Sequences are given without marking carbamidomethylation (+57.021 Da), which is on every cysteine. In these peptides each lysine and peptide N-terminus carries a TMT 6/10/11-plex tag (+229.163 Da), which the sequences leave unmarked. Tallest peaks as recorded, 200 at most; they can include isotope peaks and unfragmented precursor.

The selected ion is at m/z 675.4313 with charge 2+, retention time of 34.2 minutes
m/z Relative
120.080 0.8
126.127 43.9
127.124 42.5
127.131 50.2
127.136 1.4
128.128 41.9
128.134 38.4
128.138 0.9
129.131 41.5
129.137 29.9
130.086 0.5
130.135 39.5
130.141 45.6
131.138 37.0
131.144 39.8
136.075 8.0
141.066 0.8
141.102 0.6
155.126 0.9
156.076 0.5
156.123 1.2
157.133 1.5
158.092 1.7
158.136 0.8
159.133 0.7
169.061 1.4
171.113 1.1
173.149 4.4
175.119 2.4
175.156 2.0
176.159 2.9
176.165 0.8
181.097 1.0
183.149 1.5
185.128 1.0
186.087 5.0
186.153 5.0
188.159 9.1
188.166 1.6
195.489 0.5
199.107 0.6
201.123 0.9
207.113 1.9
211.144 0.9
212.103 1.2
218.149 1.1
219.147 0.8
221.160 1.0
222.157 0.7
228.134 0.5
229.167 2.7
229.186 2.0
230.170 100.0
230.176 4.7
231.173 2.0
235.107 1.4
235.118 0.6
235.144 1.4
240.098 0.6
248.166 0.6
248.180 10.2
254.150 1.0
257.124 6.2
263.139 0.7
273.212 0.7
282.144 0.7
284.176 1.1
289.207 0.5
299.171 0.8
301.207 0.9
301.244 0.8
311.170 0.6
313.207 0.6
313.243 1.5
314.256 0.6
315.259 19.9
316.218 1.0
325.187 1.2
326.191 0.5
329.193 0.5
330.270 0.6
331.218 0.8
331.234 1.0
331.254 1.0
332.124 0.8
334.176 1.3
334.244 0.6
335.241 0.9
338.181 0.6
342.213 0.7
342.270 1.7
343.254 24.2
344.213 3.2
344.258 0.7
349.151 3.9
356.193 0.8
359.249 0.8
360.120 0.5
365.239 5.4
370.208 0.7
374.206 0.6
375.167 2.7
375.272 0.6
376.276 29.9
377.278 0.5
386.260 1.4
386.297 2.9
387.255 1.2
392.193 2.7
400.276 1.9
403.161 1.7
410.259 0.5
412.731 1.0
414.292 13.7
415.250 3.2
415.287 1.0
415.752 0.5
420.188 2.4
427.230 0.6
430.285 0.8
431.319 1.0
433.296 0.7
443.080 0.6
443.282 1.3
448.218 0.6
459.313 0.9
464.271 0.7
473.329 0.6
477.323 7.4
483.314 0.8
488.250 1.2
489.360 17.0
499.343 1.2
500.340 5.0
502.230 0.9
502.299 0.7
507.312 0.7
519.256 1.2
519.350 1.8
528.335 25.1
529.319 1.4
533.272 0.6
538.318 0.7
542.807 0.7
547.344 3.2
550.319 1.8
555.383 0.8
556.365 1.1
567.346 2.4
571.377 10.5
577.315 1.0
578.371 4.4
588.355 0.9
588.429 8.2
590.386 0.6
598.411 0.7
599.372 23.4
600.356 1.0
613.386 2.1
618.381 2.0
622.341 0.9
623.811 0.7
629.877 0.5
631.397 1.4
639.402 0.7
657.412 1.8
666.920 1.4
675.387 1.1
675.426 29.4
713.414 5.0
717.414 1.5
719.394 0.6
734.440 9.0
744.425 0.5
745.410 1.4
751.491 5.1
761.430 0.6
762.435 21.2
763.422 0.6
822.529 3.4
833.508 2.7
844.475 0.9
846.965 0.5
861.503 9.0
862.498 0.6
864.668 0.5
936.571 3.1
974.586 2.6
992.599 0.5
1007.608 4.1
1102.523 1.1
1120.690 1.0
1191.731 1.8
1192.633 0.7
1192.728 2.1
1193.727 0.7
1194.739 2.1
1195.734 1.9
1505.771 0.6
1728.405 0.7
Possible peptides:
#1 IANAYVIK (confidence 0.99)
Chemical formula: C58[13C]8H110N12[15N]2O15
Mass error: -0.3 ppm
Share of listed intensity explained: 78%
Cleavages seen: 7 of 7
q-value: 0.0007
Protein: Regulator of microtubule dynamics protein 1 (Rmdn1, Q4G069)
Position in protein: 184-191
Order not fixed by the main ion series: none
Explained peaks: 376.276 = y(1), 489.360 = y(2), 588.429 = y(3), 751.491 = y(4), 822.529 = y(5), 936.571 = y(6), 1007.608 = y(7), 343.254 = b(1), 414.292 = b(2), 528.335 = b(3), 599.372 = b(4), 762.435 = b(5), 861.503 = b(6), 974.586 = b(7), 359.249 = y(1)-NH3, 744.425 = b(5)-H2O, 745.410 = b(5)-NH3, 844.475 = b(6)-NH3, 315.259 = a(1), 386.297 = a(2), 500.340 = a(3), 571.377 = a(4), 734.440 = a(5), 833.508 = a(6), 666.920 = prec-NH3++, 158.092 = int AN-CO, 186.087 = int AN, 207.113 = int AY-CO, 235.107 = int AY, 235.144 = int YV-CO, 257.124 = int ANA, 263.139 = int YV, 334.176 = int AYV, 349.151 = int NAY, 420.188 = int ANAY, 448.218 = int NAYV, 136.075 = immonium Y, 230.170 = cleaved tag, 126.127 = tag reporter, 127.124 = tag reporter, 127.131 = tag reporter, 127.136 = tag reporter, 128.128 = tag reporter, 128.134 = tag reporter, 128.138 = tag reporter, 129.131 = tag reporter, 129.137 = tag reporter, 130.135 = tag reporter, 130.141 = tag reporter, 131.138 = tag reporter, 131.144 = tag reporter, 231.173 = cleaved tag isotope, 344.258 = b(1) isotope, 377.278 = y(1) isotope

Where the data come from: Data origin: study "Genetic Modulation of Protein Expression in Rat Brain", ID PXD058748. The sample was obtained from Rattus norvegicus. Sample details: material: whole brain. Protease used: trypsin. MS instrument: Orbitrap Fusion | fragmentation: HCD.